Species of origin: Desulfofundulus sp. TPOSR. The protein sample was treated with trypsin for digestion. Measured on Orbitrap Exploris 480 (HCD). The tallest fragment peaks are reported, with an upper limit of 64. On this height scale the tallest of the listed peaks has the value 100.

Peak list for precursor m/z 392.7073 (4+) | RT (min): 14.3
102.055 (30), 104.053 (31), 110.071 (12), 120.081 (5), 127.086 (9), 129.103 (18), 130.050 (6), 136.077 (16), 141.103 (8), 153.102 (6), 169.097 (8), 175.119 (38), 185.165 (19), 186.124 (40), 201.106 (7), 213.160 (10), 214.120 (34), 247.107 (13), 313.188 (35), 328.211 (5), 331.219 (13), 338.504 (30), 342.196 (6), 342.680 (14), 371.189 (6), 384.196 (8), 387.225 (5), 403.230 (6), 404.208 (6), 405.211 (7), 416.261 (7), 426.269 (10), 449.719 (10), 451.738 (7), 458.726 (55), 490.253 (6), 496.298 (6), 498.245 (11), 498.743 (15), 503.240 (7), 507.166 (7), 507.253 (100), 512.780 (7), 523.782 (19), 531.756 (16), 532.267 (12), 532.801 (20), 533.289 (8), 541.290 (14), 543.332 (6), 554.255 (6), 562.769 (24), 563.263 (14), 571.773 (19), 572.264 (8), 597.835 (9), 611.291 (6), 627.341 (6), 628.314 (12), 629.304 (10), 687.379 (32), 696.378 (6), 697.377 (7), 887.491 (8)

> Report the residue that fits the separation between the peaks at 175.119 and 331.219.
Subtraction gives 156.100, which matches the residue mass of arginine (R) (156.101).

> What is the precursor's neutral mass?
With 1.00728 as the proton mass, (m/z − 1.00728) × 4 = 1566.800 Da.

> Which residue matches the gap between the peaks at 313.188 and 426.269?
The spacing of 113.081 matches leucine or isoleucine (L/I), whose residue mass is 113.084.

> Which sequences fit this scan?
NVVLEPMTSHERR (confidence 0.99)

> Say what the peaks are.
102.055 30 imm. E
104.053 31 imm. M
110.071 12 imm. H
120.081 5 none
127.086 9 none
129.103 18 none
130.050 6 none
136.077 16 none
141.103 8 none
153.102 6 none
169.097 8 none
175.119 38 y1
185.165 19 int(VL-CO)
186.124 40 a2
201.106 7 none
213.160 10 int(VL)
214.120 34 b2
247.107 13 none
313.188 35 b3
328.211 5 none
331.219 13 y2
338.504 30 y8 3+
342.196 6 none
342.680 14 y5 2+
371.189 6 none
384.196 8 y6-H2O 2+
387.225 5 none
403.230 6 none
404.208 6 none
405.211 7 none
416.261 7 none
426.269 10 b4
449.719 10 y7-H2O 2+
451.738 7 none
458.726 55 y7 2+
490.253 6 none
496.298 6 none
498.245 11 y8-H2O 2+
498.743 15 y8-NH3 2+
503.240 7 none
507.166 7 none
507.253 100 y8 2+
512.780 7 none
523.782 19 none
531.756 16 none
532.267 12 none
532.801 20 none
533.289 8 none
541.290 14 none
543.332 6 none
554.255 6 none
562.769 24 y9-H2O 2+
563.263 14 y9-NH3 2+
571.773 19 y9 2+
572.264 8 none
597.835 9 none
611.291 6 none
627.341 6 none
628.314 12 y10 2+
629.304 10 none
687.379 32 none
696.378 6 none
697.377 7 none
887.491 8 none

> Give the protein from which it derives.
RNA-binding protein KhpB (khpB, A0A6N7IVN4, Desulfofundulus thermobenzoicus), residues 163 to 175 (shared; other genes: 1).

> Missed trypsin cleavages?
The number of missed sites is 1: after R12.

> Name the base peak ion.
m/z 507.253 represents y8 2+, namely the last 8 residues (PMTSHERR), charge 2+.